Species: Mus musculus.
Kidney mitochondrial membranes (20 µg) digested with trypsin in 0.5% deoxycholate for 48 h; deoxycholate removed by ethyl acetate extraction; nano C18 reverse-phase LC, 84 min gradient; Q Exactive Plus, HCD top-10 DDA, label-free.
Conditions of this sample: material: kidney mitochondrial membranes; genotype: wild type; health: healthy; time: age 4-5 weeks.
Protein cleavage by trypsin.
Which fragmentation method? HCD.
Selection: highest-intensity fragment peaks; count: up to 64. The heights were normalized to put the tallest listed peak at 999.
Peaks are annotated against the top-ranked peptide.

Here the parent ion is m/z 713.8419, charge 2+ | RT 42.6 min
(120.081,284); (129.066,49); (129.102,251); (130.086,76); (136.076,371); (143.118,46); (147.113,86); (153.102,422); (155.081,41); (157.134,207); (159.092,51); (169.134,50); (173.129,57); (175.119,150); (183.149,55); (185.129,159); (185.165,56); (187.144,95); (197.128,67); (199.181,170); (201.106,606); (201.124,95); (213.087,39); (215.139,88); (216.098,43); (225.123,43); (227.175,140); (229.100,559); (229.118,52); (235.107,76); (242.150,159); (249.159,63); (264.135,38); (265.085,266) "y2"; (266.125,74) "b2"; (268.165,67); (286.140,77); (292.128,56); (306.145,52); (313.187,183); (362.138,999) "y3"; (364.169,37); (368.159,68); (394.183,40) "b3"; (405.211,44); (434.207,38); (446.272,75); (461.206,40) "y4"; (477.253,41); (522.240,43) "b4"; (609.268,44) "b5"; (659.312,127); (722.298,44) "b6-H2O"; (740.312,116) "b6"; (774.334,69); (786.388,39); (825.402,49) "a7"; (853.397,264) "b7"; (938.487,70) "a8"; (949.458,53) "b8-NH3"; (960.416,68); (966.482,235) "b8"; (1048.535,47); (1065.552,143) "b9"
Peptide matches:
1. HQQQSMLLVPMD (confidence 0.99)
PTMs: none
Calculated monoisotopic mass: 1425.6745 Da
Precursor error: -3.6 ppm
Intensity explained: 30%
Bonds covered: 9 of 11
Precursor neutral mass: 1425.669 Da